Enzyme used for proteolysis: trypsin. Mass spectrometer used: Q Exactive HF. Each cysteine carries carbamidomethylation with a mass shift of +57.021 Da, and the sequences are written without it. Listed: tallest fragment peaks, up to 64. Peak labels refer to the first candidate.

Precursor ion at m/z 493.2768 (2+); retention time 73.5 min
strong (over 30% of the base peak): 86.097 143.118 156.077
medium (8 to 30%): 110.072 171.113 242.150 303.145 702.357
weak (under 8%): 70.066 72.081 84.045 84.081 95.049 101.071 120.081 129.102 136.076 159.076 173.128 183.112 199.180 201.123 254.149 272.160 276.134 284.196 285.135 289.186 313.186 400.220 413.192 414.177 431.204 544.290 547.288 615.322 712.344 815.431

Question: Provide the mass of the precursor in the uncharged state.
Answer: It comes to 984.539 Da, via (m/z − 1.00728) × 2.

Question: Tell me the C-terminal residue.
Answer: Histidine, written H.

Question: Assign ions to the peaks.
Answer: 156.077 y1 +H; 303.145 y2 +F; 431.204 y3 +Q; 544.290 y4 +I; 615.322 y5 +A; 702.357 y6 +S; 815.431 y7 +L; 171.113 b2 +GL; 284.196 b3 +L; 285.135 y2-H2O; 413.192 y3-H2O; 414.177 y3-NH3; 143.118 a2; 159.076 int SA; 173.128 int LS-CO; 183.112 int LS-H2O; 201.123 int LS; 242.150 int IQ; 254.149 int LSA-H2O; 272.160 int LSA; 276.134 int QF; 313.186 int AIQ; 400.220 int SAIQ; 84.045 imm(Q-NH3); 86.097 imm(L/I); 101.071 imm(Q); 110.072 imm(H); 120.081 imm(F)

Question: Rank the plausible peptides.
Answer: GLLSAIQFH
Certainty: 99%

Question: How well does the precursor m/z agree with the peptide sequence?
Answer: Theoretical m/z = 493.2769, thus error = -0.2 ppm.

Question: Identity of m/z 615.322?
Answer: The signal at m/z 615.322 is annotated y5: the last 5 residues (AIQFH), charge 1+.

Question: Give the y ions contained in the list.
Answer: y1, y2, y3, y4, y5, y6 and y7.